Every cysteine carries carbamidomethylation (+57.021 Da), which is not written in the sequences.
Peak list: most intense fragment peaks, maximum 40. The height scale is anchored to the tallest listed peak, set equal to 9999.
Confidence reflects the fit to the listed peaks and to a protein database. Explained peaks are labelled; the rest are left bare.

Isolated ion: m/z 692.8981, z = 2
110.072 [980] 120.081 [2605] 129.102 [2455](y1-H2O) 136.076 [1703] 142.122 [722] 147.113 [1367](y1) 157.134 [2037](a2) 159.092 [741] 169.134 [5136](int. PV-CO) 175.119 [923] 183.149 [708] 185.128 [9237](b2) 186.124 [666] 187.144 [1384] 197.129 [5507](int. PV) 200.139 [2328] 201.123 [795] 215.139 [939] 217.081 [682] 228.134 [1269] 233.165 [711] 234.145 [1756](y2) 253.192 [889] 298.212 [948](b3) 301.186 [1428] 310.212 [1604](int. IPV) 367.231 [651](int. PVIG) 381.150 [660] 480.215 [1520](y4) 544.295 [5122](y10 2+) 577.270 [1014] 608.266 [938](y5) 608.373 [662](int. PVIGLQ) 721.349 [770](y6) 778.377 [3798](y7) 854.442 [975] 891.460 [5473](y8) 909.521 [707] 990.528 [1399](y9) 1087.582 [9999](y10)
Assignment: IAIPVIGLQMDSK, very strong
Mods: none; Chemical formula: C62H109N15O18S; Explained intensity: 73%; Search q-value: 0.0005; Protein: Cytochrome P450 (PSYICH_LOCUS11538, A0A9P0GI74); Position in protein: 395-407; Taxon: Psylliodes chrysocephalus; Precursor neutral mass: 1383.782 Da; Order not fixed by the main ion series: I1-A2, M10-D11

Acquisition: The sample was obtained from Psylliodes chrysocephalus. Conditions of this sample: material: whole body, adult females (pool of 4). Digested with trypsin. Acquired on Q Exactive with HCD.